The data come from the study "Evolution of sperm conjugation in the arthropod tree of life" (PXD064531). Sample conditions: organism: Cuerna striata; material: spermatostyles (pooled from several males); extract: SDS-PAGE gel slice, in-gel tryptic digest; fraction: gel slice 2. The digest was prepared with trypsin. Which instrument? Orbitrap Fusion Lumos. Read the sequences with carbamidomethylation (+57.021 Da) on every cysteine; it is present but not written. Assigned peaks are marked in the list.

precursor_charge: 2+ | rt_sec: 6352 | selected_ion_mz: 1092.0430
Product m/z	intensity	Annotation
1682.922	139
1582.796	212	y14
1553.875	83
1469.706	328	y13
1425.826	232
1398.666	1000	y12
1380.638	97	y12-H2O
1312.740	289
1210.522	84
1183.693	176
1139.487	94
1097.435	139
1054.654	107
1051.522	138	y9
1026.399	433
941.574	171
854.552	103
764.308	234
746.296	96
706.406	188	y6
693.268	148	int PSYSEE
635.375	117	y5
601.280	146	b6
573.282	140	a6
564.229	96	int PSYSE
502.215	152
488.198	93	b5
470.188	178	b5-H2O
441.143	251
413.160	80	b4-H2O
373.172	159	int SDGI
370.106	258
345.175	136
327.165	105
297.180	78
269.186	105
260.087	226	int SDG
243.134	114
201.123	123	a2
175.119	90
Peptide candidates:
* EVSDGIIAPSYSEEAFDILK (confidence 90%)
Probably co-isolated: LEMQEQLEELSPIKDLLR (2+, m/z 1092.58): 175.119 [y1] | 243.134 [b2] | 941.574 [y8] | 1054.654 [y9] | 1183.693 [y10] | 1312.740 [y11] | 1425.826 [y12] | 1553.875 [y13] | 1682.922 [y14]